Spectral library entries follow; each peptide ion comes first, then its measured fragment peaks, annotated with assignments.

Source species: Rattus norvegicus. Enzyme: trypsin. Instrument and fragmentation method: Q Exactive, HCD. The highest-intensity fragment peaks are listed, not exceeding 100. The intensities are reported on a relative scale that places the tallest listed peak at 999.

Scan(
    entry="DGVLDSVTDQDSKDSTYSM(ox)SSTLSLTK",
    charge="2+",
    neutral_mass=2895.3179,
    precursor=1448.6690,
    mass=np.array([141.214,160.044,169.393,175.117,213.573,248.162,272.124,300.780,300.819,361.248,427.566,440.216,448.275,500.236,510.065,561.357,668.331,749.430,787.383,902.408,1030.477,1070.508,1145.461,1146.480,1357.677,1384.844,1416.659,1417.138,1421.695,1440.157,1461.784,1472.699,1475.621,1536.694,1553.511,1622.496,1751.829,1866.857]),
    relInt=np.array([202,234,240,218,208,533,634,430,506,281,259,278,999,275,212,415,288,301,263,352,291,256,325,294,265,410,404,465,331,412,281,352,413,488,297,259,600,319]),
    ion=["","","","","","y2","b3","","","y3","","","y4","b5","","y5","b7-H2O","y7","b8","b9","b10","","","","y13-CH4SO","","precursor-CH4SO(2+)","","y13","precursor-NH3(2+)","","y14-CH4SO","b14","y14","","","y16","y17"]
)
Probability correct: 99%

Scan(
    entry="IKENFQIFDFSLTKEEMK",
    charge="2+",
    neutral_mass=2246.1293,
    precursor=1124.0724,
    mass=np.array([147.113,195.113,201.124,230.151,242.186,244.093,268.131,276.133,278.154,286.141,300.816,337.153,353.220,355.165,371.228,373.149,389.188,390.180,391.162,392.182,400.182,407.197,443.428,485.271,503.263,518.227,526.215,530.216,536.236,547.251,604.340,614.324,615.302,632.333,649.361,664.335,742.397,743.373,747.373,760.403,761.396,765.379,769.301,845.483,854.409,855.440,856.458,873.480,878.470,882.381,939.473,965.504,966.493,984.472,985.499,994.468,1003.499,1003.979,1020.550,1030.507,1033.554,1067.526,1081.506,1097.515,1112.561,1115.548,1135.574,1170.557,1210.590,1227.595,1228.579,1282.625,1322.683,1338.668,1356.677,1374.661,1376.674,1383.645,1454.711,1469.740,1470.709,1482.758,1483.738,1485.724,1487.753,1497.712,1566.771,1583.803,1597.780,1598.792,1599.770,1615.786,1616.812,1661.845,1762.866,1763.874,1840.960,1876.928,1877.898,2005.926]),
    relInt=np.array([152,64,58,80,243,91,60,74,274,139,159,61,91,58,232,67,154,105,104,56,118,125,56,109,74,105,56,56,267,133,133,66,81,229,58,184,65,136,63,329,118,321,157,98,151,81,85,394,137,88,60,385,118,59,96,64,141,97,168,63,83,76,80,93,600,136,329,62,117,436,311,74,87,66,75,999,191,71,126,75,102,76,161,69,493,74,79,68,64,222,144,264,293,167,122,219,66,129,145,144]),
    ion=["y1","","internal SL","internal TK","b2","internal EN","","internal FQ","y2","","","","b3-H2O","","b3","internal ENF-H2O","y3-H2O","","internal ENF","","","y3","","b4","internal NFQI","y4-H2O","","","y4","","","b5-H2O","b5-NH3","b5","","y5","b6-H2O","b6-NH3","y6-H2O","b6","","y6","","a7","","","b14(2+)","b7","y7","","","y8","","","b16(2+)","y16-H2O(2+)","y16(2+)","","b8","","","y17(2+)","","","y9","precursor-NH3(2+)","b9","","y10-NH3","y10","","b10","","","y11-H2O","y11","","","","y12-H2O","y12-NH3","b12","","","y12","","b13-NH3","b13","y13-H2O","y13-NH3","","y13","","","y14","y14 isotope","b15","y15","","y16"]
)
Probability correct: 99%